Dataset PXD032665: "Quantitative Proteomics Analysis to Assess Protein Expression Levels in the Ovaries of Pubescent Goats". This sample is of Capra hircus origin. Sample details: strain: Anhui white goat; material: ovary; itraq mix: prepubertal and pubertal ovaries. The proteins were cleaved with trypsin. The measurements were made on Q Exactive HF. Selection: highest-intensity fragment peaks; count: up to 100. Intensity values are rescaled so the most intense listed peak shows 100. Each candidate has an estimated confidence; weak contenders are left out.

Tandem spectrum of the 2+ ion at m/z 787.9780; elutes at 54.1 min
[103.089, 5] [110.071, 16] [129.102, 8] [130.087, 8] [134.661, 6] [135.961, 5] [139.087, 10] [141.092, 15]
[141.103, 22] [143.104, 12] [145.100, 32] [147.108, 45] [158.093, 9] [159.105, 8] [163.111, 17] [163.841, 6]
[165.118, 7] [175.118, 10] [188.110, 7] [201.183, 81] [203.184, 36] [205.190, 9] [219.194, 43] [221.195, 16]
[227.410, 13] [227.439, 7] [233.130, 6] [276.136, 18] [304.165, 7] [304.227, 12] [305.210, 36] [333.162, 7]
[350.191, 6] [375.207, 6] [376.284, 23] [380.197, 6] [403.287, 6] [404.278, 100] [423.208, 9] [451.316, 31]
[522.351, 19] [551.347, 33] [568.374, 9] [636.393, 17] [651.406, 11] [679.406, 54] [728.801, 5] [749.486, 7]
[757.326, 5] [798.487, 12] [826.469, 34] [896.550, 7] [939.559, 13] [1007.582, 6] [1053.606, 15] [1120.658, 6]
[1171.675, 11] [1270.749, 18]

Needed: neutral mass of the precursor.
1573.941 Da, found by subtracting 1.00728 from the m/z and multiplying the difference by 2.

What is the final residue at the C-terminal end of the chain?
Lysine, i.e. K.

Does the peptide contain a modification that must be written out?
Yes, record an iTRAQ 8-plex tag on the N-terminus and an iTRAQ 8-plex tag on K8.

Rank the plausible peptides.
(+304.21)-VFQFLNAK(+304.21)
Probability correct: 99%

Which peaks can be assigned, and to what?
451.32 (y1); 522.35 (y2); 636.39 (y3); 749.49 (y4); 896.55 (y5); 1171.68 (y7); 404.28 (b1); 551.35 (b2); 679.41 (b3); 826.47 (b4); 939.56 (b5); 1053.61 (b6); 1007.58 (y6-NH3); 376.28 (a1); 651.41 (a3); 305.21 (intact tag)

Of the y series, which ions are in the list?
y1, y2, y3, y4, y5 and y7.